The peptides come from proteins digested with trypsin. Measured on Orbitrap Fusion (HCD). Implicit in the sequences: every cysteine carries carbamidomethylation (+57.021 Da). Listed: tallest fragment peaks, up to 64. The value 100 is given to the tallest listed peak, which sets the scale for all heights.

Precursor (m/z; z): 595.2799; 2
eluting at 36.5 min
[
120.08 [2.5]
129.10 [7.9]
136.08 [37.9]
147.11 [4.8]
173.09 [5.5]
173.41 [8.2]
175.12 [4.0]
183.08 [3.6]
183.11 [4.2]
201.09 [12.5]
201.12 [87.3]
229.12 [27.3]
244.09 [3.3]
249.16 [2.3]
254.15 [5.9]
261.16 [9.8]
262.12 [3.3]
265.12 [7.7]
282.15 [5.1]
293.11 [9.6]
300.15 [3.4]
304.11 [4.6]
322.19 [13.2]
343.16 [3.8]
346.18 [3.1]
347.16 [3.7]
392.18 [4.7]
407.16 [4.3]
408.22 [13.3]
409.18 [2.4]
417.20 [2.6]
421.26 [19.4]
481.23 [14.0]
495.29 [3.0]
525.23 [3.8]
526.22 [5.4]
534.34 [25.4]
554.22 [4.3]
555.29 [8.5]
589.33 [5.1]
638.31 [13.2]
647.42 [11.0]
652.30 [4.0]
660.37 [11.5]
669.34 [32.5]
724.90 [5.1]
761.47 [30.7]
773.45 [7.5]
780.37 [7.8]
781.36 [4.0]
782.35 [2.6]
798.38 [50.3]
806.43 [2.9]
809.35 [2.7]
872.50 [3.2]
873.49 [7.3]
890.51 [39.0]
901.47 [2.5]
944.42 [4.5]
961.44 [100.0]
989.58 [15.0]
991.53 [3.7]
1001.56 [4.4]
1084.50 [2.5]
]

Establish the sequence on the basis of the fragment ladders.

Precursor m/z = 595.2799, charge = 2+, neutral mass = 1188.545 Da.

y series, reading in from the C-terminus, initial value water plus a proton (19.018):
y1 147.11: +128.09 = K
y2 261.16: +114.05 = N
y3 408.22: +147.06 = F
y4 555.29: +147.07 = F
y5 669.34: +114.05 = N
y6 798.38: +129.04 = E
y7 961.44: +163.06 = Y
Last y -> MH+ (whole peptide): 228.11 = a mass that would fit D + L/I, or E + V, or M + P

b ladder, read from the N-terminal end, beginning with a proton (1.007):
b2 229.12: +228.11 = a mass that would fit D + L/I, or E + V, or M + P
b3 392.18: +163.06 = Y

So far the sequence reads <gap 228.11>YENFFNK, with masses in place of the unread parts.

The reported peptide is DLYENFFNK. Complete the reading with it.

228.11 = DL (calculated 228.111)
Its calculated mass is 1188.545 Da, and the precursor gives 1188.545.

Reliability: 99%
Interpreted peaks: y(7) 961.44, a(2) 201.12, y(6) 798.38, Y immonium 136.08, y(5) 669.34, b(2) 229.12, y(7)++ 481.23, y(3) 408.22, y(2) 261.16, int. YE 293.11, y(4) 555.29, y(1)-H2O 129.10, y(6)-H2O 780.37, int. YE-CO 265.12, y(1) 147.11, b(3) 392.18, y(7)-NH3 944.42, int. YEN 407.16, int. YENF 554.22, y(6)-NH3 781.36, int. NF 262.12, int. EN 244.09, F immonium 120.08